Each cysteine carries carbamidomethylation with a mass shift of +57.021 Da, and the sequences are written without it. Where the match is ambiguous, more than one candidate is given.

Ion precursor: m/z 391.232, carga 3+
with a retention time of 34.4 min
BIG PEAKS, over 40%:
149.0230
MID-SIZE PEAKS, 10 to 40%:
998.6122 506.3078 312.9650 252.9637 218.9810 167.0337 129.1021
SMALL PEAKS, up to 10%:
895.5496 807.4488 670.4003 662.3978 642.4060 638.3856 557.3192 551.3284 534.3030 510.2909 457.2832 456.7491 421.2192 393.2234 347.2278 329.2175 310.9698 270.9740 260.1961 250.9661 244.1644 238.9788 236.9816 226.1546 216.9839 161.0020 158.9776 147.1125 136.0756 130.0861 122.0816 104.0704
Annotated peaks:
- y1, 147.11
- y2, 260.20
- y3, 347.23
- y4, 510.29
- y5, 638.39
- b3, 421.22
- b4, 534.30
- b5, 662.40
- b7++, 456.75
- y1-H2O, 129.10
- y1-NH3, 130.09
- y3-H2O, 329.22
- b6-H2O, 807.45
- a3, 393.22
- a4, 506.31
- Imm-Y, 136.08
Suggested sequence: RTYLKYSIK (0.99)
Chemical formula: C55H90N14O14 | Theoretical neutral mass: 1170.6761 Da | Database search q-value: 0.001 | Observed mass: 1170.674 Da

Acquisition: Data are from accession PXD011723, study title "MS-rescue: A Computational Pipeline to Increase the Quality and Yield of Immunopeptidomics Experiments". The origin of the sample is Homo sapiens. The sample: strain: Jurkat; material: cells; health: T-cell acute lymphoblastic leukemia; treatment: lysis with Triton X-100; dose: 0.113% (w/v); detergent concentration: high relative to critical micelle concentration; extract: HLA class I immunoprecipitation (W6/32); fraction: pooled even fractions. The peptides were not produced by a protease digestion step. Mass spectrometer: Orbitrap Fusion Lumos.